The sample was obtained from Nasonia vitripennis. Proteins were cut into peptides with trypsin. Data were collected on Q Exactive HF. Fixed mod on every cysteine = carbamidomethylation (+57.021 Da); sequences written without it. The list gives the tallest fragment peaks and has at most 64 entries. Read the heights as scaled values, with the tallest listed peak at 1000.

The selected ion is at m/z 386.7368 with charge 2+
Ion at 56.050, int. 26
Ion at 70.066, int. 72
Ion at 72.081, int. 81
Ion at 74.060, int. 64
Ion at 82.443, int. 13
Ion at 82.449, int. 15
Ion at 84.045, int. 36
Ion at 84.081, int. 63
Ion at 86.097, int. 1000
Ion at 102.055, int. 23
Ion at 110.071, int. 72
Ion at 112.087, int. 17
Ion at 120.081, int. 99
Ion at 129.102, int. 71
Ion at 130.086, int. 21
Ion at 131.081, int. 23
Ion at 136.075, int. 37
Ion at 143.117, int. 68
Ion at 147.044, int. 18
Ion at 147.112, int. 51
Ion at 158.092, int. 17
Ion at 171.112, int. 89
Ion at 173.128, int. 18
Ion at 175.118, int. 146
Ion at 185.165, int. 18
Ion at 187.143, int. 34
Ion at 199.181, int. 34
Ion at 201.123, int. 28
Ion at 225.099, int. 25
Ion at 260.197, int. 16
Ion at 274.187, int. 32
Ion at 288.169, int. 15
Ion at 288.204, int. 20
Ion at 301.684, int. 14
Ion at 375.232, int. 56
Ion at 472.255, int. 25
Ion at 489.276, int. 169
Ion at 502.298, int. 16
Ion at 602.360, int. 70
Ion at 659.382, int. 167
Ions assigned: y1+ +R (175.12), y2+ +L (288.20), y3+ +S (375.23), y4+ +N (489.28), y5+ +L (602.36), y5++ (301.68), y6+ +G (659.38), b2+ +LG (171.11), y1-NH3+ (158.09), y4-NH3+ (472.26), a2+ (143.12), internal SL-CO (173.13), internal SL (201.12), Imm-L/I (86.10), Imm-R-NH3 (112.09)
Candidates:
* LGLNSLR, 99%
PTMs: none
Formula: C33H61N11O10
Theoretical neutral mass: 771.4603 Da
Mass error: -1.6 ppm
Share of listed intensity explained: 66%
Cleavages seen: 6 of 6
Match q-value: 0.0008
From protein: ADP-ribosylation factor (A0A7M6UCP8)
Precursor neutral mass: 771.459 Da
Order not fixed by the main ion series: none